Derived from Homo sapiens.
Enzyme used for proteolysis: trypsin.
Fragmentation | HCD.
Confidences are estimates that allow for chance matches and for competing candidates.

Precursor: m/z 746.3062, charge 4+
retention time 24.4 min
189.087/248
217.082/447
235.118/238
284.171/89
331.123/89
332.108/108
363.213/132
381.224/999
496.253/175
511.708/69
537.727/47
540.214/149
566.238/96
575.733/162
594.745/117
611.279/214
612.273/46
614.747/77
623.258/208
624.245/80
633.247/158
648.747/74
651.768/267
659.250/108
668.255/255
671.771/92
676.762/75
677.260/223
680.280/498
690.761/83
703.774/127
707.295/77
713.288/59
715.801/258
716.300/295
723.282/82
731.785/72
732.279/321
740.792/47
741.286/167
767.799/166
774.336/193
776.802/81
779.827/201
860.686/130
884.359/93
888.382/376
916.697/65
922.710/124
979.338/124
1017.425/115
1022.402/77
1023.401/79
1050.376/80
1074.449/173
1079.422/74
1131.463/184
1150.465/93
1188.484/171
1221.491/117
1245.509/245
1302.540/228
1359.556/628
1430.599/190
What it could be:
1) TDN(deam)AGDQHGGGGGGGGGAGAAGGGGGGENYDDPHK (low)
2) TDNAGDQ(deam)HGGGGGGGGGAGAAGGGGGGENYDDPHK (very low)
Localization is not certain.
From protein: Heterogeneous nuclear ribonucleoprotein L (HNRNPL, P14866)
Taxon: Homo sapiens
Observed mass: 2981.196 Da
Explained peaks under the best match:
ion	m/z
y2	284.171
y3	381.224
y4	496.253
y5	611.279
y6	774.336
y7	888.382
y8	1017.425
y9	1074.449
y9++	537.727
y10	1131.463
y10++	566.238
y11	1188.484
y11++	594.745
y12	1245.509
y12++	623.258
y13	1302.540
y13++	651.768
y14	1359.556
y14++	680.280
y15	1430.599
y15++	715.801
y17++	779.827
y31+++	860.686
y32+++	884.359
y33+++	922.710
b2	217.082
b3	332.108
b16++	648.747
b17++	677.260
b19++	741.286
b20++	776.802
y3-H2O	363.213
y12-NH3++	614.747
y14-NH3++	671.771
y15-NH3++	707.295
b12-H2O	1050.376
b17-H2O++	668.255
b18-H2O++	703.774
b19-H2O++	732.279
b20-H2O++	767.799
a2	189.087
PH internal	235.118
y15++ M+1	716.300